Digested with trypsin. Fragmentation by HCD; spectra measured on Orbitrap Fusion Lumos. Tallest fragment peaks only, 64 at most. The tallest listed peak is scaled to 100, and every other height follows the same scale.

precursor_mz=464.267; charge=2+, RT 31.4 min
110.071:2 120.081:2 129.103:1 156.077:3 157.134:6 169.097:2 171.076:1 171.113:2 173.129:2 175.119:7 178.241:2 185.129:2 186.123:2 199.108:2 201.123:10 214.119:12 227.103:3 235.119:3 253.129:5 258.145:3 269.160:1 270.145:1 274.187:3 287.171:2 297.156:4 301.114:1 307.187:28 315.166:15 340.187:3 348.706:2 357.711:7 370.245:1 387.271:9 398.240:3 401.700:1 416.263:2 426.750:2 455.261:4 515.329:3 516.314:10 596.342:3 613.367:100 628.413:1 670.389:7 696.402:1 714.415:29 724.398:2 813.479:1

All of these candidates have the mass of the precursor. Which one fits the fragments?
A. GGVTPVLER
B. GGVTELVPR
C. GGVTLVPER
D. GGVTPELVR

D.

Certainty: confident, 99%
Annotation: [(613.367, "y5"), (714.415, "y6"), (307.187, "y5++"), (315.166, "b4"), (214.119, "b3"), (516.314, "y4"), (201.123, "internal VT"), (387.271, "y3"), (175.119, "y1"), (357.711, "y6++"), (297.156, "b4-H2O"), (455.261, "precursor-H2O++"), (340.187, "internal PEL"), (227.103, "internal PE"), (258.145, "internal GVT"), (274.187, "y2"), (596.342, "y5-NH3"), (398.240, "y7-H2O++"), (287.171, "a4"), (426.750, "y8-H2O++"), (173.129, "internal VT-CO"), (186.123, "a3"), (199.108, "internal TP"), (348.706, "y6-H2O++"), (171.113, "internal TP-CO"), (370.245, "y3-NH3"), (696.402, "y6-H2O"), (813.479, "y7")]